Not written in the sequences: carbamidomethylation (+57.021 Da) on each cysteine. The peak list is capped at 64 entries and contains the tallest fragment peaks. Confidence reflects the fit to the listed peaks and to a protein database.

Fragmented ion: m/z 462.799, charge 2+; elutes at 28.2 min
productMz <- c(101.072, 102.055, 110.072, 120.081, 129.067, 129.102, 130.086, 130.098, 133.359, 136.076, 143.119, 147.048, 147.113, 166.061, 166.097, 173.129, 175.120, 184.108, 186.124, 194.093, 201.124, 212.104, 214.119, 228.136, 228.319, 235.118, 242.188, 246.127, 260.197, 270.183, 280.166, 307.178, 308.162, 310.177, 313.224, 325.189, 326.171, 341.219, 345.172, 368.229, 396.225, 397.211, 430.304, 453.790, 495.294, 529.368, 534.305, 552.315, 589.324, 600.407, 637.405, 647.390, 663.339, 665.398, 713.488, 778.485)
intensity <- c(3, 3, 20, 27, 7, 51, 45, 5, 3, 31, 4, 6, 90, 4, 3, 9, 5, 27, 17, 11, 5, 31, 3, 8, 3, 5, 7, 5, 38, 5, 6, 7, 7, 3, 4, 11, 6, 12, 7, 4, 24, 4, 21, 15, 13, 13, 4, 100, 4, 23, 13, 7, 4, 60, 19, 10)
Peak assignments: y1 at 147.113, y2 at 260.197, y4 at 430.304, y5 at 529.368, y6 at 600.407, y7 at 713.488, b2 at 212.104, b3 at 325.189, b4 at 396.225, b5 at 495.294, b6 at 552.315, b7 at 665.398, b8 at 778.485, y1-18 at 129.102, y1-17 at 130.086, y2-18 at 242.188, b2-18 at 194.093, b3-18 at 307.178, b3-17 at 308.162, b6-18 at 534.305, b7-18 at 647.390, a1 at 101.072, a2 at 184.108, a4 at 368.229, a7 at 637.405, precursor-18^2 at 453.790, AVG internal at 228.136, VGI internal at 270.183, IAVG internal at 341.219
Top hit: QT[-18.0106]IAVGIIK (strong)
Modified residues: dehydration on T2
Molecular formula: C43H77N11O11
Calculated monoisotopic mass: 923.5804 Da
Intensity explained: 77%
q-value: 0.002

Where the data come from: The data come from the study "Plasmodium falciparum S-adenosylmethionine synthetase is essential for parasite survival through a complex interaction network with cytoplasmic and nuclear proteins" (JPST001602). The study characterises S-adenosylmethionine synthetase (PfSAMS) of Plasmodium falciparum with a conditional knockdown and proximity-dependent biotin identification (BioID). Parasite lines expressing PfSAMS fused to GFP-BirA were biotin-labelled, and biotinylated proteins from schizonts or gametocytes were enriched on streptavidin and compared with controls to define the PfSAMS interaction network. The sample: organism: Plasmodium falciparum; strain: NF54; extract: streptavidin pull-down of biotinylated proteins; method: nanoLC-MS/MS Orbitrap Exploris 480 DDA positive mode. Enzyme: trypsin. Fragmentation method: HCD.